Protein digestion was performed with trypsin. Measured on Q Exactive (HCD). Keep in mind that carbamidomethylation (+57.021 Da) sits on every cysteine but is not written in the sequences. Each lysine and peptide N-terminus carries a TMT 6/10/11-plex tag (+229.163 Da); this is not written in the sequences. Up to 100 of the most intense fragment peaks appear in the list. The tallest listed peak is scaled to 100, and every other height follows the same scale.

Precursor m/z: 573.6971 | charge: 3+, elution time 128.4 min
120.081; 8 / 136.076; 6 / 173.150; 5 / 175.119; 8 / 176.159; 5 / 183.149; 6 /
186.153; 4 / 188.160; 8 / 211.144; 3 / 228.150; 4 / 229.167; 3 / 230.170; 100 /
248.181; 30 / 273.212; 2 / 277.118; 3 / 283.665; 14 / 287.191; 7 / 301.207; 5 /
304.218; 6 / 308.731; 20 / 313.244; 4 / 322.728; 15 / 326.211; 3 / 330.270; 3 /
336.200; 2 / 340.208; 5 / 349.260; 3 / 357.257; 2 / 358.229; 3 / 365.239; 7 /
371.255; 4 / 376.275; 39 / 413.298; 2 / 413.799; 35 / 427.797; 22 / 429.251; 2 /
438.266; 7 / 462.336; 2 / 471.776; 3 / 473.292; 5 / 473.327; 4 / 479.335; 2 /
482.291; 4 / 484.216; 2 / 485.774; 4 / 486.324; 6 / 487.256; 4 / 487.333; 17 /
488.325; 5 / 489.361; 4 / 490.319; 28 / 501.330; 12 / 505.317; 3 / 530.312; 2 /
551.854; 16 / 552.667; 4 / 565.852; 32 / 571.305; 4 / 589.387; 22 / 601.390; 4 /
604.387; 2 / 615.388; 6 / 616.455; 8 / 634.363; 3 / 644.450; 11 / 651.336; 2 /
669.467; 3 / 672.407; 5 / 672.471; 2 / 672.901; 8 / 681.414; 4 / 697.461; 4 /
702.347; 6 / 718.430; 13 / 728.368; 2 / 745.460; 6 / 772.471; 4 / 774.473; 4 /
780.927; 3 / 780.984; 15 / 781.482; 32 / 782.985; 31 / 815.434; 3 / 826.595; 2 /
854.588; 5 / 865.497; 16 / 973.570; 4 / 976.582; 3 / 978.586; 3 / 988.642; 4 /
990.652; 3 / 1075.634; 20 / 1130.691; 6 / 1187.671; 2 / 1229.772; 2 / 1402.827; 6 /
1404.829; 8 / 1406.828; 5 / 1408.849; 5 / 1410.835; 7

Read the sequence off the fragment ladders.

At charge 3+, a precursor m/z of 573.6971 gives a neutral mass of 1718.069 Da.

y ions, from the C-terminus, starting at water plus a proton (19.018):
y1 376.275: +357.257 = K(+229.16)
y2 490.319: +114.044 = N
y3 589.387: +99.068 = V
y4 718.430: +129.043 = E
y5 865.497: +147.067 = F
y6 978.586: +113.089 = L/I
y7 1075.634: +97.048 = P
Delta (MH+ - last y): 643.44 = perhaps G + K(+229.16), after taking off the terminal +229.16 (order unknown)

The b series goes from the N-terminus, and its starting value is a proton (1.007):
b1 287.191: +286.184 = G with the terminal +229.16
b2 644.450: +357.259 = K(+229.16)
b4 854.588: +210.138 = perhaps L/I + P (order unknown)
b6 1130.691: +276.103 = perhaps E + F (order unknown)
b7 1229.772: +99.081 = V
Remaining mass between the last b ion and MH+ - H2O: 471.29 = perhaps K(+229.16) + N (order unknown)

GKPIFEVNK matches; calculated mass 1718.070 Da. The masses do not tell L from I, so that choice is not read from the ladders.

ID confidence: near certain
Fragment ions: imm F (120.08); tag ion (230.17); b(1) (287.19); b(2)++ (322.73); b(3)++ (371.26); y(1) (376.28); b(4)++ (427.80); y(2)-NH3 (473.29); internal-PIFE (487.26); y(2) (490.32); b(5)++ (501.33); b(6)++ (565.85); y(3) (589.39); b(7)++ (615.39); a(2) (616.46); b(2) (644.45); b(8)++ (672.41); y(4) (718.43); a(4) (826.60); b(4) (854.59); y(5) (865.50); y(6) (978.59); y(7) (1075.63); b(6) (1130.69); b(7) (1229.77)